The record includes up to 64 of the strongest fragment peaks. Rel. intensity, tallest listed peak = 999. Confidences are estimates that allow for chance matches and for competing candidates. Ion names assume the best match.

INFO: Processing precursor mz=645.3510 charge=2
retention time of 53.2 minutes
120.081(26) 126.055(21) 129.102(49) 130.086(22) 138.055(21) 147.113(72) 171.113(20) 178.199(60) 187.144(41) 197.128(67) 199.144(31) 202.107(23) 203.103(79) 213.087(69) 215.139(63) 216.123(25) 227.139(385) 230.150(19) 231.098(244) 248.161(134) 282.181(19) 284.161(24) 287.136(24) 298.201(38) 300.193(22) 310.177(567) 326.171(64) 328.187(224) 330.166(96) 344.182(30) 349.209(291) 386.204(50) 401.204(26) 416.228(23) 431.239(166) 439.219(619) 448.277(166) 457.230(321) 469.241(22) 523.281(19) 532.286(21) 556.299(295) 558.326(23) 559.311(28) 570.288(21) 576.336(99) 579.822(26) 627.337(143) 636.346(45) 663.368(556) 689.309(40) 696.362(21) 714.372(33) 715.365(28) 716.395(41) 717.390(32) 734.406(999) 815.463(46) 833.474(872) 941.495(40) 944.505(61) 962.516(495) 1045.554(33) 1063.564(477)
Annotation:
734.406: y7
833.474: y8
439.219: b4-H2O
310.177: b3-H2O
663.368: y6
962.516: y9
1063.564: y10
227.139: b2
457.230: b4
556.299: b5
349.209: y3
231.098: int. TE
328.187: b3
448.277: y4
627.337: b6
248.161: y2
576.336: y5
330.166: int. TEV
203.103: int. TT
147.113: y1
213.087: int. TE-H2O
197.128: int. IT-H2O
326.171: int. ITE-H2O
215.139: int. IT
944.505: y9-H2O
386.204: int. VASQ
129.102: y1-H2O
815.463: y8-H2O
636.346: prec-H2O++
187.144: int. IT-CO
716.395: y7-H2O
941.495: b9
1045.554: y10-H2O
714.372: b7
199.144: a2
344.182: int. ITE
559.311: y5-NH3
401.204: int. TEVA
579.822: y11-H2O++
287.136: int. ASQ
558.326: y5-H2O
130.086: y1-NH3
300.193: a3
532.286: y10++
696.362: b7-H2O
171.113: int. VA
230.150: y2-H2O
523.281: y10-H2O++
Best match: [+42.0106]-AITEVASQVTTK - 0.99
Chemical formula: C55H96N14O21 | Bonds covered: 10 of 11 | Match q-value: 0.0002 | Neutral mass: 1288.687 Da | Order not fixed by the main ion series: A1-I2

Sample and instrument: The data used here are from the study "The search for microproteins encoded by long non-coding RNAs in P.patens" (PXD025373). The origin of the sample is Physcomitrium patens. Endogenous peptide extraction as described previously; LC-MS/MS on a Q Exactive HF. Sample conditions: material: gametophore; extract: endogenous peptides. Enzyme: none (no digestion step). Recorded with HCD fragmentation (instrument: Q Exactive HF).